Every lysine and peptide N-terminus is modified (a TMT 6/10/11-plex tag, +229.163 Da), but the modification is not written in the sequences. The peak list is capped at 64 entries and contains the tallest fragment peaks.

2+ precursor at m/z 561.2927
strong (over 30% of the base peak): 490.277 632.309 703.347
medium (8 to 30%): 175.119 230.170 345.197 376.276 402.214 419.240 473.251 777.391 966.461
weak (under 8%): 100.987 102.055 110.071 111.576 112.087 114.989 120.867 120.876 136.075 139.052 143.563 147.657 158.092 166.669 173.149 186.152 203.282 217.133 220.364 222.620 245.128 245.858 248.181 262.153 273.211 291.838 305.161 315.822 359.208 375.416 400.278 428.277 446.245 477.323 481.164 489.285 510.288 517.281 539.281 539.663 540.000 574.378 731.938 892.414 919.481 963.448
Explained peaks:
175.12 → y1
419.24 → y3
490.28 → y4
777.39 → y7
345.20 → b1
446.25 → b2
517.28 → b3
632.31 → b4
703.35 → b5
158.09 → y1-NH3
305.16 → y2-NH3
402.21 → y3-NH3
473.25 → y4-NH3
489.29 → a3
217.13 → PF-CO internal
245.13 → PF internal
112.09 → imm(R-NH3)
230.17 → cleaved tag
Candidate: DTADAPFR
P(correct): 99%
Elemental formula: C46[13C]4H77N12[15N]O16; Mass error: -0.7 ppm; Bonds covered: 6 of 7; Measured neutral mass: 1120.571 Da

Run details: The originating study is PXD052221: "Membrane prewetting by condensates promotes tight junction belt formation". The sample analysed here came from Canis lupus familiaris. Experimental condition: strain: MDCK-II. Protease: trypsin. Run on Orbitrap Fusion Lumos.